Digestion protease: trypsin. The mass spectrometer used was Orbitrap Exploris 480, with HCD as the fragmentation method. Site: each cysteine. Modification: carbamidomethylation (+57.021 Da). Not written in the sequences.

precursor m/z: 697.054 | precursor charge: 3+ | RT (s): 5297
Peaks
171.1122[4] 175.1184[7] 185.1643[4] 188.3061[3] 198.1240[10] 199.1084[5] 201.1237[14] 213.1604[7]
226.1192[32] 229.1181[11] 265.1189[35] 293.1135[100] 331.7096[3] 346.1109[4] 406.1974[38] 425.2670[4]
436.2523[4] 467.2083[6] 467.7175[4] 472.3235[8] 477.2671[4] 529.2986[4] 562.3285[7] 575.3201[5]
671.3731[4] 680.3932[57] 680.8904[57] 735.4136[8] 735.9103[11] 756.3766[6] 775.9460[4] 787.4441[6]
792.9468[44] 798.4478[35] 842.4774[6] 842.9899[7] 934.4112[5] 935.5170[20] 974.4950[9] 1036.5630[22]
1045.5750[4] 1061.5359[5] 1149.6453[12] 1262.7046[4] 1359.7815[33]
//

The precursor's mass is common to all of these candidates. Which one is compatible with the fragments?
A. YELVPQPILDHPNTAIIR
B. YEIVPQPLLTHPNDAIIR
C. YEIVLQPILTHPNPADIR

(B)
Matched b and y ions stand at 12 for A, 14 for B and 5 for C.

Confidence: 0.99
Identified fragments: 175.1184 -> y1, 185.1643 -> internal-IV-CO, 198.1240 -> internal-PQ-CO, 213.1604 -> internal-IV, 226.1192 -> internal-PQ, 265.1189 -> a2, 293.1135 -> b2, 406.1974 -> b3, 436.2523 -> internal-PQPL, 472.3235 -> y4, 575.3201 -> y10^2, 671.3731 -> y12-H2O^2, 680.3932 -> y12^2, 680.8904 -> y12^2 13C, 735.4136 -> y13-H2O^2, 735.9103 -> y13-NH3^2, 792.9468 -> y14^2, 798.4478 -> y7, 842.4774 -> y15^2, 935.5170 -> y8, 1036.5630 -> y9, 1149.6453 -> y10, 1262.7046 -> y11, 1359.7815 -> y12